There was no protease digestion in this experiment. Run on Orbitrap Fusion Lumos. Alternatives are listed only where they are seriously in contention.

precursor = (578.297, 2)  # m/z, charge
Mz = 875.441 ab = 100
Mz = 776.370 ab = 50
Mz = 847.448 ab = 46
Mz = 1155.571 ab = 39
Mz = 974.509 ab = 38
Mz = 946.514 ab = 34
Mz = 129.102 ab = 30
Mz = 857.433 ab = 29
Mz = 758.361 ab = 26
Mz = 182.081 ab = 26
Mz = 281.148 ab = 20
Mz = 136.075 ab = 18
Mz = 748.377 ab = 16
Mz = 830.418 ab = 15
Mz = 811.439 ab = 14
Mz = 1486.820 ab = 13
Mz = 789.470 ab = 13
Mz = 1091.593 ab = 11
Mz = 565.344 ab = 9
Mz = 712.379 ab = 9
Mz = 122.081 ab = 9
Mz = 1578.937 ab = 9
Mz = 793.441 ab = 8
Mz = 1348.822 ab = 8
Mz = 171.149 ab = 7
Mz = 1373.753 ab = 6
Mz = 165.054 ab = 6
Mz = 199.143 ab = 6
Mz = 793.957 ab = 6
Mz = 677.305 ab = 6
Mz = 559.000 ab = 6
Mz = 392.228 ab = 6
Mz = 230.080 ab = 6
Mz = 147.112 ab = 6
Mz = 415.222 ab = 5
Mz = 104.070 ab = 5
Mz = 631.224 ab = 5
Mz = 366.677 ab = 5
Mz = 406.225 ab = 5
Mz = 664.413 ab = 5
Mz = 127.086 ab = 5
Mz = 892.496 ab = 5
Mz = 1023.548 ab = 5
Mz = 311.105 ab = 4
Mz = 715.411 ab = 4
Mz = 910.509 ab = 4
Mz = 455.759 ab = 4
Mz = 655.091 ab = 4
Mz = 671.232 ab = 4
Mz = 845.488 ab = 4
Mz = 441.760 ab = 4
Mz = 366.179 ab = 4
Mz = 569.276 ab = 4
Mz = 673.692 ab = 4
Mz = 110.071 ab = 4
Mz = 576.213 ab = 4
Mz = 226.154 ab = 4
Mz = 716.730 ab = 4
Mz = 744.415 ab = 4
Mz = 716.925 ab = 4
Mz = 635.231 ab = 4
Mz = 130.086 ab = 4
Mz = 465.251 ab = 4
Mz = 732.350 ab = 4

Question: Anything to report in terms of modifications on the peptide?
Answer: Yes, the peptide bears oxidation on M2.

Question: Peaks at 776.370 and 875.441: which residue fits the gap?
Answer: Gap: 99.071 | Match: valine (V) | Residue mass: 99.068

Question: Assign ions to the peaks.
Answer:
182.081  y1
281.148  y2
845.488  y7
311.105  b2
677.305  b5
776.370  b6
875.441  b7
974.509  b8
712.379  b6-64
758.361  b6-18
811.439  b7-64
857.433  b7-18
910.509  b8-64
748.377  a6
847.448  a7
946.514  a8
171.149  internal-VV-28
199.143  internal-VV
110.071  imm. H
136.075  imm. Y

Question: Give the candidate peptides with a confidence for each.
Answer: YM(ox)KHTVVVY
Estimated confidence: confident, 99%
Lower-ranked matches: none found